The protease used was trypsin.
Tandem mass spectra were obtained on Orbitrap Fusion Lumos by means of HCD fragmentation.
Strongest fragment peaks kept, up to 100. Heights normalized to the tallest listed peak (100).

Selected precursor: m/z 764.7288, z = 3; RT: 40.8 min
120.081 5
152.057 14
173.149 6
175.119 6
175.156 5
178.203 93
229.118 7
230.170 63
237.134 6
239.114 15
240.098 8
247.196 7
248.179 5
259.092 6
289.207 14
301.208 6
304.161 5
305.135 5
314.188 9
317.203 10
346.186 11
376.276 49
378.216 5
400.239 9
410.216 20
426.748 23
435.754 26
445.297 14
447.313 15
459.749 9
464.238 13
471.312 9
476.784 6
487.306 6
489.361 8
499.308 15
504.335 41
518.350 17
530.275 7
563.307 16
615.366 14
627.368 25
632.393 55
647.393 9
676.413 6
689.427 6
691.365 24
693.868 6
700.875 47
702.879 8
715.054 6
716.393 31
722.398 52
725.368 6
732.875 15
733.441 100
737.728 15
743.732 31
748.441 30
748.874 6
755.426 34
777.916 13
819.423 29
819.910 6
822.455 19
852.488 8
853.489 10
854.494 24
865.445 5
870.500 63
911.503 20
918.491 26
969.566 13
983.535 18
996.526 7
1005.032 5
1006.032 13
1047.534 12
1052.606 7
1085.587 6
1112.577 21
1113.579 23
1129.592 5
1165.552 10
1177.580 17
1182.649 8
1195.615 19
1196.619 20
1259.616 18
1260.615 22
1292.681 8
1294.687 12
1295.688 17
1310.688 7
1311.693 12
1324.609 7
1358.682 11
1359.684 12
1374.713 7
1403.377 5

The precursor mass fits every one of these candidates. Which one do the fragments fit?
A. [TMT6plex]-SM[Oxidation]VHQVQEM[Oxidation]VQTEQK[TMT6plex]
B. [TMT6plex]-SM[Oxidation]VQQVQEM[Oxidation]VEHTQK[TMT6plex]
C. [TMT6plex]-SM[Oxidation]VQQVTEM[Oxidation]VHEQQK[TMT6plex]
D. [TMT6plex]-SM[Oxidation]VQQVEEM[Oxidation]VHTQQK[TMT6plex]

Answer: D ([TMT6plex]-SM[Oxidation]VQQVEEM[Oxidation]VHTQQK[TMT6plex]).

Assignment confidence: 99%
Peak annotations: 376.276 y1, 504.335 y2, 632.393 y3, 733.441 y4, 870.500 y5, 435.754 y5²⁺, 969.566 y6, 865.445 y12²⁺, 317.203 b1, 464.238 b2, 563.307 b3, 691.365 b4, 819.423 b5, 918.491 b6, 1047.534 b7, 487.306 y2-NH3, 615.366 y3-NH3, 852.488 y5-H2O, 426.748 y5-H2O²⁺, 1052.606 y7-CH4SO, 1310.688 y9-CH4SO, 400.239 b2-CH4SO, 499.308 b3-CH4SO, 627.368 b4-CH4SO, 755.426 b5-CH4SO, 854.494 b6-CH4SO, 983.535 b7-CH4SO, 1112.577 b8-CH4SO, 1259.616 b9-CH4SO, 1358.682 b10-CH4SO, 289.207 a1, 230.170 cleaved tag, 1113.579 b8-CH4SO M+1, 1260.615 b9-CH4SO M+1, 1359.684 b10-CH4SO M+1